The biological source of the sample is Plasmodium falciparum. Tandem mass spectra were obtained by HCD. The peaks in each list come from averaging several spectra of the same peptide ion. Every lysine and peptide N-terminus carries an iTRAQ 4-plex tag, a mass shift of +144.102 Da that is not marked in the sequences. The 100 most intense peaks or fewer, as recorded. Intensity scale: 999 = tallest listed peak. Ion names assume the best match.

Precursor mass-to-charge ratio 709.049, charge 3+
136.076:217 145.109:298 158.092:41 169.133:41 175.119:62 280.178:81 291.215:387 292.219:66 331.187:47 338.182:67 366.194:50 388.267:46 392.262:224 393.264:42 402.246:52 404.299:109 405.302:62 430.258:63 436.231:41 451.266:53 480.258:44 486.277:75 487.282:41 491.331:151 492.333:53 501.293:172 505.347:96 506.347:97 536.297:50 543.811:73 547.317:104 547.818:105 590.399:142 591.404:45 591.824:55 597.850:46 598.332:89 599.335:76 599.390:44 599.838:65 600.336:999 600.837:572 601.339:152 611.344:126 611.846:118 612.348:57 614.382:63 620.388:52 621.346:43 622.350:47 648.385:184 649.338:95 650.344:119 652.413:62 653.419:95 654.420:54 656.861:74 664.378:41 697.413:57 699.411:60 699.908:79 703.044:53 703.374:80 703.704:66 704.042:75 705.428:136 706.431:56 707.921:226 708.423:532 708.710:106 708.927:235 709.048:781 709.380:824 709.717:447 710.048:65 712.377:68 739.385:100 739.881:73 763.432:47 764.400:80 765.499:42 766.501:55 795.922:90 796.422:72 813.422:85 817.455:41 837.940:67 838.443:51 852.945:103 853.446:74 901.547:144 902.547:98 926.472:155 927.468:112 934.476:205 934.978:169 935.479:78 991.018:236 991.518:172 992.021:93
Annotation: y1 +R (175.119); y2 +Y (338.182); y3 +L (451.266); y4 +F (598.332); y5 +N (712.377); y6 +T (813.422); y8++ +KN (600.336); y10++ +YD (739.385); y11++ +L (795.922); y12++ +N (852.945); y13++ +Y (934.476); b4 (648.385); b6 +YD (926.472); b8++ +KN (656.861); b10++ +TN (764.400); b11++ +F (837.940); y1-NH3 (158.092); y8-NH3++ (591.824); y9-NH3++ (649.338); a4 (620.388); p-H2O+++ (703.044); p-NH3+++ (703.374); p+++ (709.048); int LYDK (664.378); Y immonium (136.076); intact tag (145.109); y8++ M+1 (600.837); y8++ M+2 (601.339); p-NH3+++ M+1 (703.704); p-NH3+++ M+2 (704.042); p+++ M+1 (709.380); p+++ M+2 (709.717); p+++ M+3 (710.048); y10++ M+1 (739.881); y11++ M+1 (796.422); b11++ M+1 (838.443); y12++ M+1 (853.446); b6 M+1 (927.468); y13++ M+1 (934.978); y13++ M+2 (935.479)
Top hit: LYNLYDKNTNFLYR (99%)
PTMs: only the fixed ones | Calculated mass: 2124.1248 Da | Share of listed intensity explained: 54% | Stretches of unproven order: Y5-D6, K7-N8